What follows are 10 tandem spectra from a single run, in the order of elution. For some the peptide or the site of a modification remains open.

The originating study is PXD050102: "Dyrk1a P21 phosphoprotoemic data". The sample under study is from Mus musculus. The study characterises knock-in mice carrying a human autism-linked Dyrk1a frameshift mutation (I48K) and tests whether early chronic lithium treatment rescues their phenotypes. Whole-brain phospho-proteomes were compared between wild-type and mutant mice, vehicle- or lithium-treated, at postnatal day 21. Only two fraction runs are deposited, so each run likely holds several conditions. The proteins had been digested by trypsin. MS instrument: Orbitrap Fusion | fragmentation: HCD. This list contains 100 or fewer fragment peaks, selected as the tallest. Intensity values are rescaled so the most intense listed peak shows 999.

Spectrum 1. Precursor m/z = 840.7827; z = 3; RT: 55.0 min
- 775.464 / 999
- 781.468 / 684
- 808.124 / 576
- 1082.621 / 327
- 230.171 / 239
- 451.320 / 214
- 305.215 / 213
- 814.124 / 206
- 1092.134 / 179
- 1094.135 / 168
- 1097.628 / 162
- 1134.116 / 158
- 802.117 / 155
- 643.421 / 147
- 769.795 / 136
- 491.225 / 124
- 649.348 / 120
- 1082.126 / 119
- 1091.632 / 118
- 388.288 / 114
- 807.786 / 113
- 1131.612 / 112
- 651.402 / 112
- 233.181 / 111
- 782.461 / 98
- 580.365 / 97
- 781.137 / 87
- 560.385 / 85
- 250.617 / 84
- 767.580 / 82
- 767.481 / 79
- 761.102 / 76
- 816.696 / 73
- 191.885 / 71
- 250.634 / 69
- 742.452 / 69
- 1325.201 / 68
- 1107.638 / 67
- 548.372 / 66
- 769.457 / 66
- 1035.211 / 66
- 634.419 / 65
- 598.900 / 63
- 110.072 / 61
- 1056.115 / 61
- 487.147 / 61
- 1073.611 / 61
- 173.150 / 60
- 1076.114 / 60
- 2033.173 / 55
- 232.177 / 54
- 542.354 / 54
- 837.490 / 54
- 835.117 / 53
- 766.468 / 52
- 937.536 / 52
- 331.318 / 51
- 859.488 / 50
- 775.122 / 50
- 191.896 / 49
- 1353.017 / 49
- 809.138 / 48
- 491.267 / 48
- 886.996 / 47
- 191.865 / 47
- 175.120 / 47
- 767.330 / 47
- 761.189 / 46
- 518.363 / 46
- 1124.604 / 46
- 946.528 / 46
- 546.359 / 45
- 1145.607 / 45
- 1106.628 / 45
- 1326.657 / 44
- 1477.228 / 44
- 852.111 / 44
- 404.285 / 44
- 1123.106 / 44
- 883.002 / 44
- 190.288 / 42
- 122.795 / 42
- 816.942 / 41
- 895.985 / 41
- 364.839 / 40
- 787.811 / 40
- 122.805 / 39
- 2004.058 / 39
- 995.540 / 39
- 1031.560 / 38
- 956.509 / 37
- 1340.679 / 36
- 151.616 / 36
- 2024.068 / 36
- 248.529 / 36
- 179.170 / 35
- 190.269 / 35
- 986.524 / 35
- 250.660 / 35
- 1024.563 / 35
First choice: [TMTpro]-VRTES[Phospho]S[Phospho]EALK[TMTpro]AEK[TMTpro]
Match probability: 65%
Next best: [TMTpro]-VRT[Phospho]ES[Phospho]SEALK[TMTpro]AEK[TMTpro] (20%); [TMTpro]-VRT[Phospho]ESS[Phospho]EALK[TMTpro]AEK[TMTpro] (15%)
Species: Mus musculus
Measured neutral mass: 2519.326 Da
Peak assignments under the best match: 305.22 (cleaved tag) | 404.29 (b1) | 451.32 (y1) | 542.35 (y4(2+)) | 560.39 (b2) | 580.37 (y2) | 598.90 (y5(2+)) | 634.42 (y6(2+)) | 643.42 (b3-18) | 651.40 (y3) | 808.12 (precursor-98(3+)) | 816.94 (y9-98(2+)) | 835.12 (precursor-17(3+)) | 986.52 (b12-98(2+))

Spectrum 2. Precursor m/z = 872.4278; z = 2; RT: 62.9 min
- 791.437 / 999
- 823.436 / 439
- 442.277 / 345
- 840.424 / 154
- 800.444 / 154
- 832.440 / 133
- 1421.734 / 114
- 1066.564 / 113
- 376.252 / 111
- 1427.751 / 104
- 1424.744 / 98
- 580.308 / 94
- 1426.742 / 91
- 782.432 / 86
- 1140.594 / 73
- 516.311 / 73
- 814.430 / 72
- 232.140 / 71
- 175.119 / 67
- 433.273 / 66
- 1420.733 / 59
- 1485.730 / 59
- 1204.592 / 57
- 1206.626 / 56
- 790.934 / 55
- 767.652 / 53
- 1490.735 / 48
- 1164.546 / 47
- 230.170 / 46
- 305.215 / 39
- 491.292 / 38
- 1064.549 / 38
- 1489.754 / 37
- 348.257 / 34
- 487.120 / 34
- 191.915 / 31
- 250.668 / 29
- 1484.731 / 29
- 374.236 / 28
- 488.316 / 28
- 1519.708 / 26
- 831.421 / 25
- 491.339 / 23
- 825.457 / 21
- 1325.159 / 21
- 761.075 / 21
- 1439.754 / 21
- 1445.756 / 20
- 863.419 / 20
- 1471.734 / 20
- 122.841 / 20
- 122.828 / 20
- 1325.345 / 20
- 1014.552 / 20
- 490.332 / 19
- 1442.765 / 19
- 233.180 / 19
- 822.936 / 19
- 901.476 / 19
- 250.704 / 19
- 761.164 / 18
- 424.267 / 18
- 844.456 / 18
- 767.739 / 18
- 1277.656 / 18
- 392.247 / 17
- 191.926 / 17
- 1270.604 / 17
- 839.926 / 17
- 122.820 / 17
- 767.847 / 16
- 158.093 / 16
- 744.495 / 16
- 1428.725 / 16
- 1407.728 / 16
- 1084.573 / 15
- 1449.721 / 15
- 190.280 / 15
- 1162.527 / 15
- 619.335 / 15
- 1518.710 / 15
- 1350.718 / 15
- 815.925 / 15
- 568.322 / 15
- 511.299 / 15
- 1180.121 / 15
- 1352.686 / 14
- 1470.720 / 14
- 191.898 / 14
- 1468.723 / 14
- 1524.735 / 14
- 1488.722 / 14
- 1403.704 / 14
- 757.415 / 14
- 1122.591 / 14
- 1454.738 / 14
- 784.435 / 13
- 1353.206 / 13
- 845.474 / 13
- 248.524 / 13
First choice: [TMTpro]-AGM[Oxidation]PGSSGLGS[Phospho]PLGR
Match probability: 98%
Cleavages seen: 6 of 14
Species: Mus musculus
Measured neutral mass: 1742.841 Da
Peak assignments: 158.09 (y1-17) | 175.12 (y1) | 232.14 (y2) | 305.22 (cleaved tag) | 348.26 (a1) | 376.25 (b1) | 424.27 (y4-18) | 433.27 (b2) | 442.28 (y4) | 511.30 (y5-98) | 516.31 (b3-64) | 568.32 (y6-98) | 580.31 (b3) | 757.42 (b6-64) | 823.44 (precursor-98(2+)) | 825.46 (y9-98) | 840.42 (precursor-64(2+)) | 863.42 (precursor-18(2+)) | 901.48 (b8-64) | 1014.55 (b9-64) | 1066.56 (y12-98) | 1164.55 (y12) | 1204.59 (b11-98)

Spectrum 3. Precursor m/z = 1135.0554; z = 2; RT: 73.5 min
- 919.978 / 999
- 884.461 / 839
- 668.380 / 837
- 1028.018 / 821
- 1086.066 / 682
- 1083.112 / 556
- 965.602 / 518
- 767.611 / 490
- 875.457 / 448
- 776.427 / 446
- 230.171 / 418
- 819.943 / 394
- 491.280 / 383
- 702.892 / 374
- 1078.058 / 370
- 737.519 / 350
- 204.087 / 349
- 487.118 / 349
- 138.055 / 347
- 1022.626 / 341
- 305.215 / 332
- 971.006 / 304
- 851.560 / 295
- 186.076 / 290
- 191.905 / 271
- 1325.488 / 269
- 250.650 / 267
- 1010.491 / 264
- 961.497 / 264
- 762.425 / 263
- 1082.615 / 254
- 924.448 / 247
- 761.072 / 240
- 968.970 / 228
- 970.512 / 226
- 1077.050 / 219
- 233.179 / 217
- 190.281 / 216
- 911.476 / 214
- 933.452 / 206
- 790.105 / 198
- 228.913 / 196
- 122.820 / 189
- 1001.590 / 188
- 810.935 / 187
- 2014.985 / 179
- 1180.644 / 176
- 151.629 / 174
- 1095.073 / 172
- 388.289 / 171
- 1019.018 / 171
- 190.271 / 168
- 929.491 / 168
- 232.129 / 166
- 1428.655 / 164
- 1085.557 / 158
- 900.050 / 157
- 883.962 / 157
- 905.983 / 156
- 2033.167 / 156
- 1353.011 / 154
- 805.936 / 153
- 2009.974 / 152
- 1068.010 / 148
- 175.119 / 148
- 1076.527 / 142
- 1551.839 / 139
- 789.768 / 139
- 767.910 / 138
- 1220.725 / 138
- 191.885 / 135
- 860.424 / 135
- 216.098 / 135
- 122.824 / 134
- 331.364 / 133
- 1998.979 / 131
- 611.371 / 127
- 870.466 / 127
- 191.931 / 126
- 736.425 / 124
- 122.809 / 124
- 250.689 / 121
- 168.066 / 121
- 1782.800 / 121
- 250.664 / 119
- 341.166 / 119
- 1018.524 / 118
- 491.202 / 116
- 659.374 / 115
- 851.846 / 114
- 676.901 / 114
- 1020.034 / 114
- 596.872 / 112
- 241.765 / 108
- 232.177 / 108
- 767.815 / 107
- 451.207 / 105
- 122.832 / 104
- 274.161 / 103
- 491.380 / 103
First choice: [TMTpro]-K[TMTpro]NNGPTDS[Phospho]FSEATNV
Match probability: 98%
Cleavages seen: 9 of 14
Species: Mus musculus
Measured neutral mass: 2268.096 Da
Peak assignments: 232.13 (y2) | 305.22 (cleaved tag) | 659.37 (b7-18(2+)) | 668.38 (b7(2+)) | 702.89 (b8-98(2+)) | 737.52 (b1) | 776.43 (b9-98(2+)) | 819.94 (b10-98(2+)) | 851.56 (b2) | 860.42 (b10-17(2+)) | 884.46 (b11-98(2+)) | 919.98 (b12-98(2+)) | 924.45 (b11-18(2+)) | 933.45 (b11(2+)) | 965.60 (b3) | 968.97 (b12(2+)) | 970.51 (b13-98(2+)) | 971.01 (b13-98(2+) isotope) | 1010.49 (b13-18(2+)) | 1022.63 (b4) | 1068.01 (b14-17(2+)) | 1086.07 (precursor-98(2+)) | 1220.73 (b6) | 1551.84 (b9-98)

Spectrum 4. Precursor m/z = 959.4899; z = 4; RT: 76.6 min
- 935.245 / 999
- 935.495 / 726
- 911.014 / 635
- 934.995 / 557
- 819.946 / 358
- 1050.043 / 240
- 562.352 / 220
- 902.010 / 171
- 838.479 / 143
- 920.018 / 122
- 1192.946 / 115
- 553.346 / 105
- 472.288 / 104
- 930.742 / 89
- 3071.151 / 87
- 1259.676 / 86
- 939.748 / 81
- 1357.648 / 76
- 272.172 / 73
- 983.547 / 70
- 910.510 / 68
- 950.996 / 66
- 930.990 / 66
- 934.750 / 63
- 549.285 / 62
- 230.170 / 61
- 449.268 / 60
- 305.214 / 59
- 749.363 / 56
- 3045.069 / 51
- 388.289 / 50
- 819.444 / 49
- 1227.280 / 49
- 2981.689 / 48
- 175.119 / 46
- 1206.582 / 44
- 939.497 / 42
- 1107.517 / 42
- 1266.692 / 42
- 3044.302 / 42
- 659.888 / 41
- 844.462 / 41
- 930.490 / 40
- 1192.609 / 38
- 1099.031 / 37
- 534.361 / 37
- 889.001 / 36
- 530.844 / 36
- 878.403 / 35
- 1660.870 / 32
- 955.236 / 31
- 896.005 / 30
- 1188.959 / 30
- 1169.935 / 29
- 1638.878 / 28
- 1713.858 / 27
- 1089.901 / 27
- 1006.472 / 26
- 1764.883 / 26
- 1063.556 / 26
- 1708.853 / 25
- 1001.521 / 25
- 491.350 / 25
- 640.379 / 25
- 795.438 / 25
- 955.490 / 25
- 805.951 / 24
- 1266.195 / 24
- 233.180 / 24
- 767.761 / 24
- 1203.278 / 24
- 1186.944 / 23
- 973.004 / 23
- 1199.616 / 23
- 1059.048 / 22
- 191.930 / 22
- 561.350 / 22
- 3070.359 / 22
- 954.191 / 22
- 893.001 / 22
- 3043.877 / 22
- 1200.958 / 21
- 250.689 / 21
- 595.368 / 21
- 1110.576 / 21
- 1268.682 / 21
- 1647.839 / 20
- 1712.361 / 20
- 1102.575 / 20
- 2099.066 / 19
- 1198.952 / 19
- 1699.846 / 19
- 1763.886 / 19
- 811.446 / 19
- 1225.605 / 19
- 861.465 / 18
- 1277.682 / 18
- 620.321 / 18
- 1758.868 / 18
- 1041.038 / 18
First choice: [TMTpro]-EDAEEQTVK[TMTpro]PGPEEAMS[Phospho]EEGK[TMTpro]VPLSR
Match probability: 99%
Cleavages seen: 13 of 25
Species: Mus musculus
Measured neutral mass: 3833.930 Da
Peak assignments: 175.12 (y1) | 305.21 (cleaved tag) | 472.29 (y4) | 530.84 (y7(2+)) | 549.29 (b2) | 553.35 (y5-18) | 595.37 (y8(2+)) | 620.32 (b3) | 659.89 (y9(2+)) | 749.36 (b4) | 795.44 (y12-98(2+)) | 819.95 (b9(2+)) | 878.40 (b5) | 935.00 (precursor-98(4+)) | 935.25 (precursor-98(4+) isotope) | 935.50 (precursor-98(4+) 2nd isotope) | 955.24 (precursor-17(4+)) | 955.49 (precursor-17(4+) isotope) | 973.00 (y15-98(2+)) | 1001.52 (b13-17(2+)) | 1006.47 (b6) | 1050.04 (y17-98(2+)) | 1099.03 (y17(2+)) | 1107.52 (b7) | 1206.58 (b8) | 1266.20 (y18-98(2+)) | 1266.69 (y18-98(2+) isotope) | 1638.88 (b9) | 2099.07 (y17-98)

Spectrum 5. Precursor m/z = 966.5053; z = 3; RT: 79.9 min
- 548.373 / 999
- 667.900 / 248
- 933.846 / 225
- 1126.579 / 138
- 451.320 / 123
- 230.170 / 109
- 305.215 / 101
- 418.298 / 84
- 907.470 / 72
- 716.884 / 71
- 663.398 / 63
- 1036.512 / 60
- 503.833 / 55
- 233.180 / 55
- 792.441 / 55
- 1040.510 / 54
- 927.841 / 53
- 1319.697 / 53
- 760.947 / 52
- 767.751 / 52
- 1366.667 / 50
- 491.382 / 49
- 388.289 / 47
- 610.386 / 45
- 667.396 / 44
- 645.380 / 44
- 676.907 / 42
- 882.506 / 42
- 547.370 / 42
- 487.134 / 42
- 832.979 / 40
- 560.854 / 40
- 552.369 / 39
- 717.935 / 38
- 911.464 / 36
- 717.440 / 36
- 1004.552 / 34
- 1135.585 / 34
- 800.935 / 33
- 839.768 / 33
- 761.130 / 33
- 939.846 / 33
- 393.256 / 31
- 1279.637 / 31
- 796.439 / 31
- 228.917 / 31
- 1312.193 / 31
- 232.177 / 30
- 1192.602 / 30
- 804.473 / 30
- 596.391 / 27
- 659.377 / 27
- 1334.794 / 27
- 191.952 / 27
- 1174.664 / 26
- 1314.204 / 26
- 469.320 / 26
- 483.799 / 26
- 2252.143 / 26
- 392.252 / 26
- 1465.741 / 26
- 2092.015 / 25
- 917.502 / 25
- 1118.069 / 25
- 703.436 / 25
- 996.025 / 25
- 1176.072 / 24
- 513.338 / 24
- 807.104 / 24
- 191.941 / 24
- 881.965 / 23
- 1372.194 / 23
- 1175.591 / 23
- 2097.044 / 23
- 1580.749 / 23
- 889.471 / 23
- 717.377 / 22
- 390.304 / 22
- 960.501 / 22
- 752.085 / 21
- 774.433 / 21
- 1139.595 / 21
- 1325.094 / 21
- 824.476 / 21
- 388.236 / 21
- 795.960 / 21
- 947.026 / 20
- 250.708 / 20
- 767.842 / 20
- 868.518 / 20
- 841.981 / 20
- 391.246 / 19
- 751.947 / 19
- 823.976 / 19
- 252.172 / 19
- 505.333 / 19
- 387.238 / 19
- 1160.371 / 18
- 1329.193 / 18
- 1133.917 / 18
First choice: [TMTpro]-LSK[TMTpro]S[Phospho]NVDVSSGVEDEDPK[TMTpro]
Match probability: 99%
Cleavages seen: 15 of 17
Species: Mus musculus
Measured neutral mass: 2896.494 Da
Peak assignments: 305.22 (cleaved tag) | 390.30 (a1) | 418.30 (b1) | 451.32 (y1) | 469.32 (b3(2+)) | 503.83 (b4-98(2+)) | 505.33 (b2) | 548.37 (y2) | 560.85 (b5-98(2+)) | 610.39 (b6-98(2+)) | 645.38 (y3-18) | 659.38 (b6(2+)) | 663.40 (y3) | 667.90 (b7-98(2+)) | 716.88 (b7(2+)) | 717.44 (b8-98(2+)) | 717.94 (b8-98(2+) isotope) | 760.95 (b9-98(2+)) | 774.43 (y4-18) | 792.44 (y4) | 800.94 (b9-18(2+)) | 804.47 (b10-98(2+)) | 832.98 (b11-98(2+)) | 881.97 (b11(2+)) | 882.51 (b12-98(2+)) | 889.47 (y5-18) | 907.47 (y5) | 933.85 (precursor-98(3+)) | 947.03 (b13-98(2+)) | 960.50 (precursor-18(3+)) | 996.03 (b13(2+)) | 1004.55 (b14-98(2+)) | 1036.51 (y6) | 1118.07 (b15(2+)) | 1126.58 (b16-98(2+)) | 1135.59 (y7) | 1192.60 (y8) | 1279.64 (y9) | 1334.79 (b7-98) | 1366.67 (y10) | 1465.74 (y11) | 1580.75 (y12) | 2252.14 (b16-98)

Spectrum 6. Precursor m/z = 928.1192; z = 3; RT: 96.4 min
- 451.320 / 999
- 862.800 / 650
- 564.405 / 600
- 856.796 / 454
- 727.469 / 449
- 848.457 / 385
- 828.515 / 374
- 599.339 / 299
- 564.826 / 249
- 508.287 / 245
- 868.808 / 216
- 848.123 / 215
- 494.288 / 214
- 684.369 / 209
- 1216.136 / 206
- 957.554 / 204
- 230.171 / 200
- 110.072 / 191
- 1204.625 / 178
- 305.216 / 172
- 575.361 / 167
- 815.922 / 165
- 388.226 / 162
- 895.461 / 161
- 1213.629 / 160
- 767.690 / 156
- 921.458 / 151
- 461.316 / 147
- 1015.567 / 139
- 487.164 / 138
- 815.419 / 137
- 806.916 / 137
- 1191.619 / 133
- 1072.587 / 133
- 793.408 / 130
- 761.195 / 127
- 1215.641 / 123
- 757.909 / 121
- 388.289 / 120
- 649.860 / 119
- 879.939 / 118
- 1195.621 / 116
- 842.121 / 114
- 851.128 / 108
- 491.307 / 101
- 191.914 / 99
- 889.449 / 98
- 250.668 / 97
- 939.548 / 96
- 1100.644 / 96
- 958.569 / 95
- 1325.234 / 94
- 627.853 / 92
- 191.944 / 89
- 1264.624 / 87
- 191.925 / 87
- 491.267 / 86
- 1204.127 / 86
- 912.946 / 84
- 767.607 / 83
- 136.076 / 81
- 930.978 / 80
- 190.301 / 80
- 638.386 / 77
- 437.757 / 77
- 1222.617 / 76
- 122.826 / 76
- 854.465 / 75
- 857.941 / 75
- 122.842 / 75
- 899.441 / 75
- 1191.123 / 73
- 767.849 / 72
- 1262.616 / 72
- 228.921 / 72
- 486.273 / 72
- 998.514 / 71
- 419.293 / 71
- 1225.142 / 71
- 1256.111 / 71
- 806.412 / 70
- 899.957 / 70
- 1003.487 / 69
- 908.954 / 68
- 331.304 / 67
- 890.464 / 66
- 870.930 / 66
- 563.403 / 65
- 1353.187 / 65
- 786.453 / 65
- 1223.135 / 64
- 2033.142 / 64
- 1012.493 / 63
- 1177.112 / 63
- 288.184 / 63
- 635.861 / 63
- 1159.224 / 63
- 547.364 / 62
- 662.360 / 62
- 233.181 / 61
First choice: [TMTpro]-RNPNTQLS[Phospho]TS[Phospho]FDETYIK[TMTpro]
Match probability: 90%
Next best: [TMTpro]-RNPNTQLS[Phospho]T[Phospho]SFDETYIK[TMTpro] (5%)
Cleavages seen: 11 of 16
Species: Mus musculus
Measured neutral mass: 2781.336 Da
Peak assignments under the best match: 136.08 (imm(Y)) | 288.18 (b2(2+)) | 305.22 (cleaved tag) | 451.32 (y1) | 461.32 (b1) | 508.29 (b6(2+)) | 547.36 (a2) | 564.41 (y2) | 564.83 (b7(2+)) | 575.36 (b2) | 599.34 (b8-98(2+)) | 649.86 (b9-98(2+)) | 727.47 (y3) | 786.45 (b4) | 828.52 (y4) | 895.46 (precursor-98(3+)) | 899.44 (y12-98(2+)) | 939.55 (y5-18) | 957.55 (y5) | 1015.57 (b6) | 1072.59 (y6)

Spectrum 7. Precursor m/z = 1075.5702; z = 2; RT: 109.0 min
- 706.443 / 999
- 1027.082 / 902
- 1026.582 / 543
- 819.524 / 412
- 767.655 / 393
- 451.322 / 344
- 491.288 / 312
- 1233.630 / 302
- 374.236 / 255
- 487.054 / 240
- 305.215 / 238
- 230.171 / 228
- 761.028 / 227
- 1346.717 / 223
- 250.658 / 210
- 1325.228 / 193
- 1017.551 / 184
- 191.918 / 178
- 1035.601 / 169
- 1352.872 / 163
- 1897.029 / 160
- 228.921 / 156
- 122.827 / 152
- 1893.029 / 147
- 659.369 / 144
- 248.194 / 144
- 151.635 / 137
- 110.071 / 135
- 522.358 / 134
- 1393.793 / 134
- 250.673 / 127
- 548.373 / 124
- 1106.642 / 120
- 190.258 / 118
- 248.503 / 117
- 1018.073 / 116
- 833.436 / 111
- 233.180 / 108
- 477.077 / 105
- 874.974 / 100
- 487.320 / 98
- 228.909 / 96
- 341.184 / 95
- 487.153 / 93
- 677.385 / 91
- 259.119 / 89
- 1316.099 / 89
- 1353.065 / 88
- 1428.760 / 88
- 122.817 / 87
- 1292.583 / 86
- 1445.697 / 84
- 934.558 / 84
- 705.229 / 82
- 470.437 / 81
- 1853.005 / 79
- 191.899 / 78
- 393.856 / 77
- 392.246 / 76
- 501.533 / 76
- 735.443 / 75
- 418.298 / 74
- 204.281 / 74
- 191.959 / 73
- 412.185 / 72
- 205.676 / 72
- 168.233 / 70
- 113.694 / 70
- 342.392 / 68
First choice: [TMTpro]-S[Phospho]LGDSSLATDLPSAK[TMTpro]
Match probability: 80%
Next best: [TMTpro]-SLGDS[Phospho]SLATDLPSAK[TMTpro] (10%)
Measured neutral mass: 2149.126 Da
Peak assignments under the best match: 305.22 (cleaved tag) | 451.32 (y1) | 487.32 (b2-98) | 522.36 (y2) | 659.37 (b4-98) | 706.44 (y4) | 819.52 (y5) | 833.44 (b6-98) | 934.56 (y6) | 1017.55 (b8-98) | 1026.58 (precursor-98(2+)) | 1027.08 (precursor-98(2+) isotope) | 1035.60 (y7) | 1106.64 (y8) | 1233.63 (b10-98) | 1346.72 (b11-98) | 1393.79 (y11)

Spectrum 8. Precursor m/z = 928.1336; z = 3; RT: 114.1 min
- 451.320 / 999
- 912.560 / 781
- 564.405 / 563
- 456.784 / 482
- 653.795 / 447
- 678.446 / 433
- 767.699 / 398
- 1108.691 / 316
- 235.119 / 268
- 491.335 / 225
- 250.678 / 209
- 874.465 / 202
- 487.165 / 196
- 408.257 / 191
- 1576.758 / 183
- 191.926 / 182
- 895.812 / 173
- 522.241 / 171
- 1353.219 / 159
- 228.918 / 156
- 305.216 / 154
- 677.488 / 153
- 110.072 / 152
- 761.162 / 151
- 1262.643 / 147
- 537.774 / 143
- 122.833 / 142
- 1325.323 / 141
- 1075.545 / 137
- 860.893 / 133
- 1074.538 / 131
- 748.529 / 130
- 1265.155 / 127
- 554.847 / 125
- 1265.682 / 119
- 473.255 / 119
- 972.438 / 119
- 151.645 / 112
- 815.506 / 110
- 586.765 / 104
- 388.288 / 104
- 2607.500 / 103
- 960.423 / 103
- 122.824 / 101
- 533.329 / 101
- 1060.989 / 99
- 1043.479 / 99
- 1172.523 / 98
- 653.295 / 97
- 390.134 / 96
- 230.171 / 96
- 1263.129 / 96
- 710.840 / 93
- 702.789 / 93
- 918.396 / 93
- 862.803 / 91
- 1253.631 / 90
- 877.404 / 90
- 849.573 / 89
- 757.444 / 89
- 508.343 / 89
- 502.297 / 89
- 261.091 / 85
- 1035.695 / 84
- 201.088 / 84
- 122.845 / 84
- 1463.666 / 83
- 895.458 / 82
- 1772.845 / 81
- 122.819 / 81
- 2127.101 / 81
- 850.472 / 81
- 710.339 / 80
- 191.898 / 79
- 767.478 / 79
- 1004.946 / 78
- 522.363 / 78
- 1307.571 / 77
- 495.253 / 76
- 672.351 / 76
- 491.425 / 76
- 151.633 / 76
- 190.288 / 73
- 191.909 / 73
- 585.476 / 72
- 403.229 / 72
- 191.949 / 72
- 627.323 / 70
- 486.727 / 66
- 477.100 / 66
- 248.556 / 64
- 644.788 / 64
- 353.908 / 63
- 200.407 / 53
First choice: [TMTpro]-S[Phospho]QDSGIAEMEELPVPHNIK[TMTpro]
Match probability: 95%
Cleavages seen: 9 of 18
Species: Mus musculus
Measured neutral mass: 2781.379 Da
Peak assignments: 110.07 (imm(H)) | 305.22 (cleaved tag) | 390.13 (int(EME)) | 408.26 (y4(2+)) | 451.32 (y1) | 456.78 (y5(2+)) | 502.30 (b2-98) | 554.85 (y7(2+)) | 564.41 (y2) | 678.45 (y3) | 815.51 (y4) | 874.47 (b6-98) | 912.56 (y5) | 972.44 (b6) | 1043.48 (b7) | 1074.54 (b8-98) | 1075.55 (b8-98 isotope) | 1108.69 (y7) | 1172.52 (b8) | 1463.67 (b11-98) | 1576.76 (b12-98)

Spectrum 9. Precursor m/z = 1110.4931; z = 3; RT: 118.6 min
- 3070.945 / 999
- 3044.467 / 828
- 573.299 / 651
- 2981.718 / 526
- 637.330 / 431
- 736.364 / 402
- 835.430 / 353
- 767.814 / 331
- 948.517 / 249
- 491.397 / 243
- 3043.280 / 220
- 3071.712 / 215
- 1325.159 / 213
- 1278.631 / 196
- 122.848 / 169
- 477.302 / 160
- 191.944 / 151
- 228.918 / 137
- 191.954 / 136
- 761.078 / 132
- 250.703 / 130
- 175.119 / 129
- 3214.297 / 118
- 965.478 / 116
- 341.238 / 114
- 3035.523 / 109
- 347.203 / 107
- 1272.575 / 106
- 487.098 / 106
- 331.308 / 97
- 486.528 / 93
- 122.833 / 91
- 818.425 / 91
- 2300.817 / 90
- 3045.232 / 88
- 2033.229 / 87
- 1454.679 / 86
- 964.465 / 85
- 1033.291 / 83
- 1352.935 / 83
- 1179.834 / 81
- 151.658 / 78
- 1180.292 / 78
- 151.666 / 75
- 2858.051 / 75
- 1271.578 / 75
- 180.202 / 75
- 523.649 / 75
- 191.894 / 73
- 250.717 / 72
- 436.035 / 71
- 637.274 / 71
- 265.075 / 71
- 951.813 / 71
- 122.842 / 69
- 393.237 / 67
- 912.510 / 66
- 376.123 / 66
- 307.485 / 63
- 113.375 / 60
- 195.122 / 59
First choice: [TMTpro]-TAC[Carbamidomethyl]PTITNDPDC[Carbamidomethyl]QS[Phospho]LC[Carbamidomethyl]FEVYPETAR
Match probability: 85%
Next best: [TMTpro]-TAC[Carbamidomethyl]PTIT[Phospho]NDPDC[Carbamidomethyl]QSLC[Carbamidomethyl]FEVYPETAR (5%)
Cleavages seen: 11 of 24
Measured neutral mass: 3328.457 Da
Peak assignments under the best match: 175.12 (y1) | 347.20 (y3) | 477.30 (b2) | 573.30 (y5) | 637.33 (b3) | 736.36 (y6) | 767.81 (y12-17(2+)) | 835.43 (b5) | 948.52 (b6) | 964.47 (y8) | 1271.58 (y10) | 1272.58 (y10 isotope) | 1278.63 (b9)

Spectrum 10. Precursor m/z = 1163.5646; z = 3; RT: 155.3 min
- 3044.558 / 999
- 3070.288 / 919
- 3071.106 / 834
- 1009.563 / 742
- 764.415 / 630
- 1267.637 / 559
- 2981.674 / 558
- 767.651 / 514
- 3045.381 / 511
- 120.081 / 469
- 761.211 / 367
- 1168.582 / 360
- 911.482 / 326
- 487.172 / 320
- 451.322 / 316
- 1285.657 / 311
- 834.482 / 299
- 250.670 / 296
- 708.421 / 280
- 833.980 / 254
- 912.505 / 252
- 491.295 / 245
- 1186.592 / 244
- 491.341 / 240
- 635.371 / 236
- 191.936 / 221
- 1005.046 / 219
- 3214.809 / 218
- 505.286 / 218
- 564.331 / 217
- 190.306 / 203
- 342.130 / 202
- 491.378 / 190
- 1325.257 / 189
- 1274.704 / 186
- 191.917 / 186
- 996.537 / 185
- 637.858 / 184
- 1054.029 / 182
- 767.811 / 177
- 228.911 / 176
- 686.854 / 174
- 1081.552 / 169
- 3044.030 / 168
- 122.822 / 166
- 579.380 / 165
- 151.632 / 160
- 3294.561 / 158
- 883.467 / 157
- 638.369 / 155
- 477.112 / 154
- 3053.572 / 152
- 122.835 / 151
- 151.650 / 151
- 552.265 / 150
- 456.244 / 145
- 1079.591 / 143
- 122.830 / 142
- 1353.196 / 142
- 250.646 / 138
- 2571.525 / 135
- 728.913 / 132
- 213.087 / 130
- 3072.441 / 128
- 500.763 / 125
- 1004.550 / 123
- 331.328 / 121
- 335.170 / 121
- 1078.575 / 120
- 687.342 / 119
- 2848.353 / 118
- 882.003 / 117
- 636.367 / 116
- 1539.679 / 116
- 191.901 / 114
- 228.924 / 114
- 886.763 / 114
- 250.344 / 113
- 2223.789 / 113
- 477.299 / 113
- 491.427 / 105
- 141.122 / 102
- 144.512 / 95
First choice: [TMTpro]-TASAEFSTSVPDEPLLS[Phospho]PVS[Phospho]PGFEQK[TMTpro]
Match probability: 99%
Cleavages seen: 14 of 25
Species: Mus musculus
Measured neutral mass: 3487.672 Da
Peak assignments: 120.08 (imm(F)) | 342.13 (int(PDE)) | 451.32 (y1) | 477.30 (b2) | 505.29 (y6(2+)) | 552.27 (int(PDEPL)) | 564.33 (b3) | 579.38 (y2) | 635.37 (b4) | 637.86 (y9-98(2+)) | 686.85 (y9(2+)) | 708.42 (y3) | 764.42 (b5) | 911.48 (b6) | 912.51 (y5) | 1009.56 (y6) | 1078.58 (y7-98) | 1081.55 (b8-18) | 1168.58 (b9-18) | 1186.59 (b9) | 1267.64 (b10-18) | 1274.70 (y9-98) | 1285.66 (b10) | 1539.68 (y10)